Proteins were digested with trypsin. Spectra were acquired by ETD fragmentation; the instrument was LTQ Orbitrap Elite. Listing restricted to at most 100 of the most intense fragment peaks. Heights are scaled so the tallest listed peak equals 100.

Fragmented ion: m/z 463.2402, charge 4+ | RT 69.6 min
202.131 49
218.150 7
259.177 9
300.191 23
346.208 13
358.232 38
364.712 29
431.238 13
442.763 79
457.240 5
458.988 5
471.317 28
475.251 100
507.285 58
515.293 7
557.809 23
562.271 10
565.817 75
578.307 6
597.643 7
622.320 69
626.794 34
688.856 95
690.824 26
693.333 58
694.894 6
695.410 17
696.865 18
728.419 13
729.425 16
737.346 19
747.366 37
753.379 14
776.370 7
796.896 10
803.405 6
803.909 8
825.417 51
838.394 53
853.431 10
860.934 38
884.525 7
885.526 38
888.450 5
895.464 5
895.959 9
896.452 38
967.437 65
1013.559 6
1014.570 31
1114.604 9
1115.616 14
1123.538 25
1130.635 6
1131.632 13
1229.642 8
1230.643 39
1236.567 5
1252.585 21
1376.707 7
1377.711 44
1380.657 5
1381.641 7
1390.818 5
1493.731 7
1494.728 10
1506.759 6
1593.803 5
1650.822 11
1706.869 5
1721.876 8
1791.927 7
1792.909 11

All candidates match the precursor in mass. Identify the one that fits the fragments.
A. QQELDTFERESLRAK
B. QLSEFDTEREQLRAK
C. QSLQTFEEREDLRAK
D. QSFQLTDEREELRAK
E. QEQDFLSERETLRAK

Pick B, QLSEFDTEREQLRAK. c and z ions matched in the spectrum: 10 for A, 34 for B, 13 for C, 11 for D and 10 for E.

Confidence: 0.99
Matched peaks:
  202.131 z2+
  218.150 y2+
  259.177 c2+
  300.191 z5++
  346.208 c3+
  358.232 z3+
  364.712 z6++
  442.763 z7++
  471.317 z4+
  475.251 c4+
  507.285 z8++
  557.809 z9++
  562.271 c9++
  622.320 c5+
  626.794 c10++
  688.856 z11++
  690.824 c11++
  728.419 z6+
  729.425 z6+H+
  737.346 c6+
  747.366 c12++
  753.379 z12++
  796.896 z13++
  825.417 c13++
  838.394 c7+
  853.431 z14++
  860.934 c14++
  884.525 z7+
  885.526 z7+H+
  967.437 c8+
  1013.559 z8+
  1014.570 z8+H+
  1114.604 z9+
  1115.616 z9+H+
  1123.538 c9+
  1130.635 y9+
  1229.642 z10+
  1230.643 z10+H+
  1252.585 c10+
  1376.707 z11+
  1377.711 z11+H+
  1493.731 c12+
  1494.728 c12+ iso1
  1506.759 z12+H+
  1706.869 z14+H+
  1721.876 y14+